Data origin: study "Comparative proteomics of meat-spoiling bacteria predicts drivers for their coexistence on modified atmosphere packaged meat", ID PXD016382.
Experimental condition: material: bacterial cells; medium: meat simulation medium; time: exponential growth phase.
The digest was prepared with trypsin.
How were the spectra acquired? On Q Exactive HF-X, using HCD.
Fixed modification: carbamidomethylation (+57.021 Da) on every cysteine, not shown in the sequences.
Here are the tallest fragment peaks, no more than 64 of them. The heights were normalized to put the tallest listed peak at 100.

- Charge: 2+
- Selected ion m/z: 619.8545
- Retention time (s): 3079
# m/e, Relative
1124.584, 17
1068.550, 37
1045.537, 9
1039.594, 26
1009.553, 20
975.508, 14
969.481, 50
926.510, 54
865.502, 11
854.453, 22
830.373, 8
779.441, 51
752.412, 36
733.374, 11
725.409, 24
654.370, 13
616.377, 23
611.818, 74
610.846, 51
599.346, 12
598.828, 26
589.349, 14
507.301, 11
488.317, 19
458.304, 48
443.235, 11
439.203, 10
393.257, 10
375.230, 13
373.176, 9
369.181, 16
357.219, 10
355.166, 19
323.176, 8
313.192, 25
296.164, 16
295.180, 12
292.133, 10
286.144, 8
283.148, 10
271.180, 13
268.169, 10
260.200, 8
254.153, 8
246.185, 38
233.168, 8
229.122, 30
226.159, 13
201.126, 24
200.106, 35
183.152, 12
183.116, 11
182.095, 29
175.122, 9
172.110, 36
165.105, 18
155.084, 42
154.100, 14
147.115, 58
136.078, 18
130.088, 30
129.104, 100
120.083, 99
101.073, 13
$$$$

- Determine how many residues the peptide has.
  Length: 10 residues.

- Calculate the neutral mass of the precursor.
  Neutral mass: 1237.694 Da; formula: (m/z − 1.00728) × 2.

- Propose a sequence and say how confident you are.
  QAIFYQIEVK (almost certain)

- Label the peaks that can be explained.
  147.115 = y1 +K, 246.185 = y2 +V, 375.230 = y3 +E, 488.317 = y4 +I, 616.377 = y5 +Q, 779.441 = y6 +Y, 926.510 = y7 +F, 1039.594 = y8 +I, 200.106 = b2 +QA, 313.192 = b3 +I, 129.104 = y1-H2O, 130.088 = y1-NH3, 357.219 = y3-H2O, 599.346 = y5-NH3, 182.095 = b2-H2O, 295.180 = b3-H2O, 296.164 = b3-NH3, 443.235 = b4-NH3, 733.374 = b6-H2O, 975.508 = b8-H2O, 101.073 = a1, 172.110 = a2, 610.846 = precursor-H2O 2+, 201.126 = internal EV-CO, 229.122 = internal EV, 292.133 = internal YQ, 439.203 = internal FYQ, 120.083 = imm. F, 136.078 = imm. Y

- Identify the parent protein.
  Lipoprotein (CNY62_09965, A0A1D2LFS4, Brochothrix thermosphacta), residues 91 to 100.

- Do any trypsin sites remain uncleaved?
  No site was missed.

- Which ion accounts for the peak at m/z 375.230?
  m/z 375.230 is labelled y3, which refers to the last 3 residues (EVK), charge 1+.

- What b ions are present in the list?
  b2 and b3.